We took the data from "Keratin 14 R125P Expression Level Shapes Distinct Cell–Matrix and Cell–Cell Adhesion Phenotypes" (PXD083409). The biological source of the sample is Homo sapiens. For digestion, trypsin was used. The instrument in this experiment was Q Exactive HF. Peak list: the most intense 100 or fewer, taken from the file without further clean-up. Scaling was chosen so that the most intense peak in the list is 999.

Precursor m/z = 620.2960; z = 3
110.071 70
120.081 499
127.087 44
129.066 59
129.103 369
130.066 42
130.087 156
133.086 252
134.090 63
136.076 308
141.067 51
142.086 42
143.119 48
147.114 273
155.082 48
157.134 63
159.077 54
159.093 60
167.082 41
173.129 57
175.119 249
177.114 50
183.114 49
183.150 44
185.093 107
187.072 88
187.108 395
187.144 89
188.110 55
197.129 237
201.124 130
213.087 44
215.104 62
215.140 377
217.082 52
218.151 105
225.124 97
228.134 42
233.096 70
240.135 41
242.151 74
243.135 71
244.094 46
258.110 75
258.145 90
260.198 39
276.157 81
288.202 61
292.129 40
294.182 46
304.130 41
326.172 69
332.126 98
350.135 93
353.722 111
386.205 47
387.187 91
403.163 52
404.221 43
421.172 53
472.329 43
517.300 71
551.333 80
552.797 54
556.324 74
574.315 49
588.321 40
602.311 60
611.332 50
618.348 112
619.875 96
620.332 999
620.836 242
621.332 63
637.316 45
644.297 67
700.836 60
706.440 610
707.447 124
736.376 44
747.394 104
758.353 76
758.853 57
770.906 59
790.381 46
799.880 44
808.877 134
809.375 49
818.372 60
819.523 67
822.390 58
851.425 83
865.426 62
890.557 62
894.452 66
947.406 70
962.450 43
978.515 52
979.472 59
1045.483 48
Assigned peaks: 120.081 (imm(F)); 129.103 (y1-H2O); 130.087 (y1-NH3); 147.114 (y1); 215.140 (a2); 225.124 (b2-H2O); 243.135 (b2); 258.145 (y2-H2O); 276.157 (y2); 326.172 (b3-H2O); 386.205 (y3-H2O); 387.187 (y3-NH3); 517.300 (y4); 618.348 (y5); 644.297 (y10²⁺); 700.836 (y11²⁺); 747.394 (y6); 758.353 (y12²⁺); 758.853 (y12²⁺ M+1); 799.880 (y13-H2O²⁺); 808.877 (y13²⁺); 809.375 (y13²⁺ M+1); 865.426 (y14²⁺); 894.452 (y7); 947.406 (b8-H2O); 1045.483 (y8)
Candidates:
- ELTDLNQEFETLQEK with a sodium ion in place of a proton (+21.982 Da) (unlocalised) [highly likely]
From protein: Laminin subunit alpha-3 (LAMA3, Q16787); Measured neutral mass: 1857.866 Da